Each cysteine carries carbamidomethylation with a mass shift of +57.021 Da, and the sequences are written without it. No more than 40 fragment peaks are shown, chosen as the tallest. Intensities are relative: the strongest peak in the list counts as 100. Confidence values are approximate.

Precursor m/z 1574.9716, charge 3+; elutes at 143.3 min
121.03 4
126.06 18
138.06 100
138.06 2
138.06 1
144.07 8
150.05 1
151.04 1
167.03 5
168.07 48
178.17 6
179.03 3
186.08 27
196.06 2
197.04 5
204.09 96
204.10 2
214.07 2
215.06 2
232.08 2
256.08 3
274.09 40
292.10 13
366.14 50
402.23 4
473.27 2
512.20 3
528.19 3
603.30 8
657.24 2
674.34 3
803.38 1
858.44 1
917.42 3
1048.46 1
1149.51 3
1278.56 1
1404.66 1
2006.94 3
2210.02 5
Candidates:
  AVISMLN[Glycan:HexNAc5Hex6Fuc1NeuAc2]ETMNEAPEETK, high
Molecular formula: C187H308N28O107S2 | Calculated mass: 4721.8962 Da | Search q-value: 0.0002 | Protein match: Excitatory amino acid transporter 2 (Slc1a2, P43006) | Location: 209-226 | Protein's organism: Mus musculus | Measured neutral mass: 4721.893 Da | Order taken from the database: A1-N7, P14-K18
Fragment ions:
121.03 4 ?
126.06 18 ?
138.06 100 HexNAc fragment
138.06 2 ?
138.06 1 ?
144.07 8 HexNAc fragment
150.05 1 ?
151.04 1 ?
167.03 5 ?
168.07 48 HexNAc-2H2O
178.17 6 ?
179.03 3 ?
186.08 27 HexNAc-H2O
196.06 2 ?
197.04 5 ?
204.09 96 HexNAc
204.10 2 ?
214.07 2 ?
215.06 2 ?
232.08 2 ?
256.08 3 ?
274.09 40 NeuAc-H2O
292.10 13 NeuAc
366.14 50 HexHexNAc
402.23 4 ?
473.27 2 ?
512.20 3 HexHexNAcFuc
528.19 3 Hex2HexNAc
603.30 8 y5
657.24 2 HexHexNAcNeuAc
674.34 3 y6
803.38 1 y7
858.44 1 b8
917.42 3 y8
1048.46 1 y9
1149.51 3 y10
1278.56 1 y11
1404.66 1 b13
2006.94 3 Y0
2210.02 5 Y1

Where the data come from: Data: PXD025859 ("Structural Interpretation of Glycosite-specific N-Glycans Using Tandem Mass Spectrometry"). Recorded for this sample: organism: Mus musculus; material: brain; treatment: untreated; extract: C18 desalting, MAX then HILIC glycopeptide enrichment. Enzyme used for proteolysis: trypsin. The instrument was Orbitrap Fusion Lumos, and the fragmentation method was HCD.